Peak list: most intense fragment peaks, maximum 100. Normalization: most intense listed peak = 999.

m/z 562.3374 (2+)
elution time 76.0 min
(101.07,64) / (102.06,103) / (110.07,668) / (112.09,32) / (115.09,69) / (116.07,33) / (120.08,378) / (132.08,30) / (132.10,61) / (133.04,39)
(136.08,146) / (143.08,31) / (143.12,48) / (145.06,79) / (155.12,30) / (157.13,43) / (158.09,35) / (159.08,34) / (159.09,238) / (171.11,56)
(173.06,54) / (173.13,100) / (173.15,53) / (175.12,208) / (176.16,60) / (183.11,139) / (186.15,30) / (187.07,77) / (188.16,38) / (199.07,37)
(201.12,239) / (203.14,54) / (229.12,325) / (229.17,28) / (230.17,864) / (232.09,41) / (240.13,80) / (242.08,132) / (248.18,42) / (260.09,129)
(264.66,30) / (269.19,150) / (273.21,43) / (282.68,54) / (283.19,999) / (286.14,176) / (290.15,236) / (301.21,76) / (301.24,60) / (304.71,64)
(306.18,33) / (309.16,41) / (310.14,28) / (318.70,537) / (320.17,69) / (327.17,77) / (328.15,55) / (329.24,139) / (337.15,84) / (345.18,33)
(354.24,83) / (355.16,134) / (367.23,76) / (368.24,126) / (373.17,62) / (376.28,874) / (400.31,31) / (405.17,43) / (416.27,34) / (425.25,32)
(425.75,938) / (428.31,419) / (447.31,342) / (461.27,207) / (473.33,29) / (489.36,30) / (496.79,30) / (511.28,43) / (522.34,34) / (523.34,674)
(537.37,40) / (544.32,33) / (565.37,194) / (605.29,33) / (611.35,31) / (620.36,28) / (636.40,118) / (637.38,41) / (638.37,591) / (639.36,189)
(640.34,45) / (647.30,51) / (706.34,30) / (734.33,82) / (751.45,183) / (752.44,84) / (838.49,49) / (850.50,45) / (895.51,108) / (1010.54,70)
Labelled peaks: [(132.10, "y1 +L"), (203.14, "y2 +A"), (329.24, "b1 +[TMT6plex]-V"), (428.31, "b2 +V"), (565.37, "b3 +H"), (636.40, "b4 +A"), (318.70, "b4++"), (368.24, "b5++ +V"), (850.50, "b6 +D"), (425.75, "b6++"), (461.27, "b7++ +A"), (496.79, "b8++ +A"), (301.24, "a1"), (400.31, "a2"), (537.37, "a3"), (286.14, "int. AVD"), (110.07, "immonium H"), (230.17, "cleaved tag")]
Peptide call: [TMT6plex]-VVHAVDAAL
Probability: 0.99
Modified residues: a TMT 6/10/11-plex tag on the N-terminus; Chemical formula: C48[13C]4H87N12[15N]O14; Theoretical neutral mass: 1122.6600 Da; Backbone bonds with an ion: 8 of 8; Protein's organism: Canis lupus; Cleavage: one end was not made by the enzyme; Stretches of unproven order: none

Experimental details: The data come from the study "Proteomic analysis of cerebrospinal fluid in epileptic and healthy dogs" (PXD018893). The origin of the sample is Canis lupus familiaris. Experimental condition: material: cerebrospinal fluid. Proteolytic enzyme: trypsin. What were the spectra measured on? Q Exactive Plus.